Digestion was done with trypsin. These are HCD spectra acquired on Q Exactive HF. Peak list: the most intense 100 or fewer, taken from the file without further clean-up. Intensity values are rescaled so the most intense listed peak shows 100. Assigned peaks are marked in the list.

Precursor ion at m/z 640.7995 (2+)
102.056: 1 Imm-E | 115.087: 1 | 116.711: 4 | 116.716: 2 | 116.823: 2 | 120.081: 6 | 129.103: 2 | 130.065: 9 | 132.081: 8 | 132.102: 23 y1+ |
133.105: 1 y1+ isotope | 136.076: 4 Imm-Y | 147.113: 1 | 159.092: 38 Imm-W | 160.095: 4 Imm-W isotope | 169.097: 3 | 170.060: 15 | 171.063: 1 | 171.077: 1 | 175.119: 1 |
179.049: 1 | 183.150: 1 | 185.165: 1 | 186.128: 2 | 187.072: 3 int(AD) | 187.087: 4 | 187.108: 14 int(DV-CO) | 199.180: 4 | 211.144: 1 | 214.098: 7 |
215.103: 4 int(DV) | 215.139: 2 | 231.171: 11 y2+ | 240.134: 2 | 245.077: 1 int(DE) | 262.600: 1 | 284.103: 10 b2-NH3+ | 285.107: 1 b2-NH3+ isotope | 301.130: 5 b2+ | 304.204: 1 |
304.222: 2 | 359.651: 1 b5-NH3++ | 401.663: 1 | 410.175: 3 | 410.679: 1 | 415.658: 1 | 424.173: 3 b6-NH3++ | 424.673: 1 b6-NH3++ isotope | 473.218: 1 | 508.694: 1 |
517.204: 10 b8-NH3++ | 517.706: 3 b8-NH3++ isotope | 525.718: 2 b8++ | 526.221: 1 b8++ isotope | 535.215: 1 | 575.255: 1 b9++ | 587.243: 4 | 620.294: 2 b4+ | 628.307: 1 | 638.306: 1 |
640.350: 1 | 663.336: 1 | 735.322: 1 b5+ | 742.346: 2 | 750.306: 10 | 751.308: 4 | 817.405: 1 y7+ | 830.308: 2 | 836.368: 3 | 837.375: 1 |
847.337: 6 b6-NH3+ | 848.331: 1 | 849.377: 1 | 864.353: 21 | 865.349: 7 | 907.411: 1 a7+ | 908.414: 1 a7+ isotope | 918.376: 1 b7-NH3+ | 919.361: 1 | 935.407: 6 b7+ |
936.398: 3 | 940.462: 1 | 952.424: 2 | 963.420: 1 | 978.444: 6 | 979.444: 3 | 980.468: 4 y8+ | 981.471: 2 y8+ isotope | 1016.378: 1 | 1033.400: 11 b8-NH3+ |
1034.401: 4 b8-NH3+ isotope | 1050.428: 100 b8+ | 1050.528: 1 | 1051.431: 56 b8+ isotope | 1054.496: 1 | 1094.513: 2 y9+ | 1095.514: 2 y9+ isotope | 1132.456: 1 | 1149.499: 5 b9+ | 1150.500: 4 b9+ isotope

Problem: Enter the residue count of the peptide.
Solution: The peptide has 10 residues.

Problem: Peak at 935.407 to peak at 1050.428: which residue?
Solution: Peak-to-peak difference 115.021; matches aspartate (D), residue mass 115.027.

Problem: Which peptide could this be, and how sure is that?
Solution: WNYRDEADVL
Estimated confidence: almost certain

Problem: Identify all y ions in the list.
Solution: y1, y2, y7, y8 and y9.